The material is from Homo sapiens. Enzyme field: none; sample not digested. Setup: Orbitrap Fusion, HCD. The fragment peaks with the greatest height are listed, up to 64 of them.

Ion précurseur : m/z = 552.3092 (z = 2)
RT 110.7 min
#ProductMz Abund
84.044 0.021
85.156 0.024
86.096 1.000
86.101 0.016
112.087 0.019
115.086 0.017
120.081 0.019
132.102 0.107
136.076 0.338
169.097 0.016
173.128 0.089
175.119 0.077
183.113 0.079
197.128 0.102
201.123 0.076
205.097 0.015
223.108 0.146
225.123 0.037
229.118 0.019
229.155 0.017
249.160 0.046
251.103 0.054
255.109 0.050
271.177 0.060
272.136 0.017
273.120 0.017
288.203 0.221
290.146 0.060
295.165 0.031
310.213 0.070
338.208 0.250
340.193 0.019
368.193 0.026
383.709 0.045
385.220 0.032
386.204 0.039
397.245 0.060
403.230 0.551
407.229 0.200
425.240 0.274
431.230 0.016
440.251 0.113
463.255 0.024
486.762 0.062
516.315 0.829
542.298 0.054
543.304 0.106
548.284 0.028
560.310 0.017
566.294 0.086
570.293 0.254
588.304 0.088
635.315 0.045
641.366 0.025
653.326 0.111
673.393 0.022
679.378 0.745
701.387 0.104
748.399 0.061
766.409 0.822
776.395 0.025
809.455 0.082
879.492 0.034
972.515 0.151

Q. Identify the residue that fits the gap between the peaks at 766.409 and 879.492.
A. The difference is 113.083, which corresponds to leucine or isoleucine (L/I), residue mass 113.084.

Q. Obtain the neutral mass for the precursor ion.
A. A neutral mass of 1102.604 Da follows from (m/z − 1.00728) × 2.

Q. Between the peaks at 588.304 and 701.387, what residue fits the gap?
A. That is a gap of 113.083, so it matches leucine or isoleucine (L/I) (residue mass 113.084).

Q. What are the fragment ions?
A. 84.044: a1, 86.096: L/I immonium, 112.087: R-NH3 immonium, 132.102: y1, 136.076: Y immonium, 173.128: internal-LS-CO, 183.113: internal-LS-H2O, 197.128: a2, 201.123: internal-LS, 223.108: internal-SY-CO, 225.123: b2, 229.118: internal-ID, 251.103: internal-SY, 271.177: y2-NH3, 272.136: internal-DR, 288.203: y2, 310.213: a3, 338.208: b3, 340.193: y5 2+, 383.709: y6 2+, 385.220: y3-H2O, 386.204: y3-NH3, 397.245: a4, 403.230: y3, 407.229: b4-H2O, 425.240: b4, 440.251: y7 2+, 486.762: b8 2+, 516.315: y4, 543.304: precursor-H2O 2+, 548.284: internal-YIDR, 560.310: a5, 570.293: b5-H2O, 588.304: b5, 673.393: a6, 679.378: y5, 701.387: b6, 748.399: y6-H2O, 766.409: y6, 879.492: y7, 972.515: b8

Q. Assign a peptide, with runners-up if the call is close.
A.
1. [Gln->pyro-Glu]-QLLSYIDRL, probability 99%